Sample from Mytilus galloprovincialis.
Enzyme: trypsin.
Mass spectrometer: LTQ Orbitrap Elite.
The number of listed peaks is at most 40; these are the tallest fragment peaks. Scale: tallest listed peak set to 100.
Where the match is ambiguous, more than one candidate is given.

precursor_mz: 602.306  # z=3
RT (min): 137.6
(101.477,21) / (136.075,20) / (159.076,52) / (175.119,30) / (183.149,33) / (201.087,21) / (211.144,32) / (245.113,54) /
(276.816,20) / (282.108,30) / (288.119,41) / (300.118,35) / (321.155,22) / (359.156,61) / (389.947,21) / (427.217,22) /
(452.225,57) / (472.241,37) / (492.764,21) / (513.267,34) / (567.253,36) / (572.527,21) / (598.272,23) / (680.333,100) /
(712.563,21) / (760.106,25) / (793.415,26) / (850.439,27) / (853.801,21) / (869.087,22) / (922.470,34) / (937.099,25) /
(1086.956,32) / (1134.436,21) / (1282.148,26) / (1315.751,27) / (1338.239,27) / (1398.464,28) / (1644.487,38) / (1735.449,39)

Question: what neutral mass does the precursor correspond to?
1803.896 Da, obtained as 3 × (m/z − 1.00728).

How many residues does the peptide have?
17 residues in total.

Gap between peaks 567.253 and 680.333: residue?
The difference is 113.080, which corresponds to leucine or isoleucine (L/I), residue mass 113.084.

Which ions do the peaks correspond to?
136.075 = imm(Y); 159.076 = b2; 175.119 = y1; 282.108 = int PSD-H2O; 288.119 = b3; 300.118 = int PSD; 321.155 = y2-NH3; 359.156 = b4; 452.225 = y3; 472.241 = b5; 567.253 = y4; 680.333 = y5; 793.415 = y6; 850.439 = y7

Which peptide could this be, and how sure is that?
TGEALIPSDAGILDNYR (confidence 0.99)

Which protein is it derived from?
T-complex protein 1 subunit zeta (MGAL_10B007667, A0A8B6F9J1), residues 483 to 499.

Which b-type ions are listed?
b2, b3, b4 and b5.

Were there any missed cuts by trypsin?
Zero.